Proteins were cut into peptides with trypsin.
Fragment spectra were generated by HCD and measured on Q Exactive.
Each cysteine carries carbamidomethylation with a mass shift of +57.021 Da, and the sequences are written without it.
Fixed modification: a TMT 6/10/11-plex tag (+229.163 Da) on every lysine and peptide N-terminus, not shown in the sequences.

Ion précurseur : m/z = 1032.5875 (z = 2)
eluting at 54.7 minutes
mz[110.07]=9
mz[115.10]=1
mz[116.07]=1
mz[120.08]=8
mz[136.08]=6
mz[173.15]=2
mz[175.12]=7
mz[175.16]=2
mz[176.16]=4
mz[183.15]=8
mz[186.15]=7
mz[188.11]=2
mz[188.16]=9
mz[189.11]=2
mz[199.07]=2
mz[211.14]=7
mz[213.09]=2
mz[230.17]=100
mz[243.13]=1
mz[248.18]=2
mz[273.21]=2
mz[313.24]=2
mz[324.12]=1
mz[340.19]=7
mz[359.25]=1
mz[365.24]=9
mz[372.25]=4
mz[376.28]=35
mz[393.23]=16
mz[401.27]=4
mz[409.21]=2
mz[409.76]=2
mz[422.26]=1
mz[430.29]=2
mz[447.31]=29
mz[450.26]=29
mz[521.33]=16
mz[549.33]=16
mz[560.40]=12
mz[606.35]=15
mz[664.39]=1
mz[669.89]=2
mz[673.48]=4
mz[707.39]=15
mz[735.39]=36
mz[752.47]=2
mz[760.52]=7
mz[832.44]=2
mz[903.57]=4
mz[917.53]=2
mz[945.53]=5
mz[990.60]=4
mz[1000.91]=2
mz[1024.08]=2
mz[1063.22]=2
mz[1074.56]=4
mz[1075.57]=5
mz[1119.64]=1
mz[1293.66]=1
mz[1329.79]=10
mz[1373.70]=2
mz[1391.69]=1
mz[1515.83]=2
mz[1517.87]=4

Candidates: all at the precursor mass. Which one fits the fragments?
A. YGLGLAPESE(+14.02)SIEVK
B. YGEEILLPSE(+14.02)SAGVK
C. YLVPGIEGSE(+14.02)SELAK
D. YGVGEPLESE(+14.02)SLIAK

Option D: YGVGEPLESE(+14.02)SLIAK.

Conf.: 90%
Fragment matches:
ion	m/z
immonium Y	136.08
internal PL-CO	183.15
internal PL	211.14
tag ion	230.17
internal LE	243.13
internal EPL	340.19
y1-NH3	359.25
a1	365.24
y1	376.28
b1	393.23
a2	422.26
y2-NH3	430.29
y2	447.31
b2	450.26
a3	521.33
b3	549.33
y3	560.40
b4	606.35
y4	673.48
a5	707.39
b5	735.39
y5	760.52
b6	832.44
y6	903.57
a7	917.53
b7	945.53
y7	990.60
prec-NH3²⁺	1024.08
b8	1074.56
b8 iso1	1075.57
y8	1119.64
y10	1329.79
b11	1391.69